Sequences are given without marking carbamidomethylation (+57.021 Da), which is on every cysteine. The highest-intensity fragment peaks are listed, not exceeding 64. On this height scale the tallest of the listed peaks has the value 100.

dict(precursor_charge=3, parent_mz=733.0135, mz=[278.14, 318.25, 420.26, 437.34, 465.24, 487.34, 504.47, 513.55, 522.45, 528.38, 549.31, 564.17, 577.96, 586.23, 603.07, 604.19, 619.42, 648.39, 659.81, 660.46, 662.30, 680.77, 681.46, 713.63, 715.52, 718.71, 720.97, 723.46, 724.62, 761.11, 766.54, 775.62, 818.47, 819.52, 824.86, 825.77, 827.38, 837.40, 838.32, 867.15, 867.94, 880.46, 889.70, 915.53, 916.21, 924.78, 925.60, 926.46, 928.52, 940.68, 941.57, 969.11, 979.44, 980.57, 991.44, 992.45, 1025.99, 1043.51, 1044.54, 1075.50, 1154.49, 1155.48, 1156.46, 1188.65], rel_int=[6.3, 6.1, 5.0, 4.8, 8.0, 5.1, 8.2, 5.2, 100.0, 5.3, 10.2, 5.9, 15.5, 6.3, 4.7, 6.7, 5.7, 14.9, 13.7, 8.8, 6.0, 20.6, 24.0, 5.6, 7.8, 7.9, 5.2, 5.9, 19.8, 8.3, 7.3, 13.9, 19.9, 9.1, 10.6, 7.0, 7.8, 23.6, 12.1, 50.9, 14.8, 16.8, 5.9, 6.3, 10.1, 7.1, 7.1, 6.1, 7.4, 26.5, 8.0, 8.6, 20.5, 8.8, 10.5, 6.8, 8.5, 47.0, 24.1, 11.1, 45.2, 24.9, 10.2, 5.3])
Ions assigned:
m/z 318.25: b3
m/z 420.26: y4
m/z 437.34: a4
m/z 465.24: b4
m/z 522.45: y10^2
m/z 549.31: y5
m/z 577.96: b10^2
m/z 648.39: y6
m/z 680.77: y13^2
m/z 761.11: y14^2
m/z 766.54: b14-18^2
m/z 775.62: b14^2
m/z 818.47: y8
m/z 819.52: y8 iso1
m/z 824.86: b15^2
m/z 837.40: b7
m/z 838.32: b7 iso1
m/z 867.15: y16^2
m/z 880.46: b16-18^2
m/z 916.21: b17-18^2
m/z 928.52: y9-18
m/z 940.68: y17^2
m/z 991.44: b9
m/z 992.45: b9 iso1
m/z 1043.51: y10
m/z 1044.54: y10 iso1
m/z 1154.49: b10
m/z 1155.48: b10 iso1
m/z 1188.65: y11-18
Top hit: FAVFPDCPGYPQGLVEASDK
Confidence: firm
Other contenders: -
Modified residues: only the fixed ones
Elemental formula: C100H145N23O31S
Monoisotopic mass: 2196.0198 Da
Error: -0.5 ppm
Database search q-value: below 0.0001
Measured neutral mass: 2196.019 Da
Order not shown by the fragments: F1-V3, P5-D6, P8-G9, P11-Q12, G13-L14, A17-K20

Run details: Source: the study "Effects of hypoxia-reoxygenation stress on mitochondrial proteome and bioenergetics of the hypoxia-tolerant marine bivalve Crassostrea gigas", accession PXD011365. The sample comes from Magallana gigas. Sample conditions: material: gill mitochondria; extract: phosphoprotein-enriched mitochondrial proteins. Protease: trypsin. Fragments were measured at unit resolution, so match them within 0.5 m/z.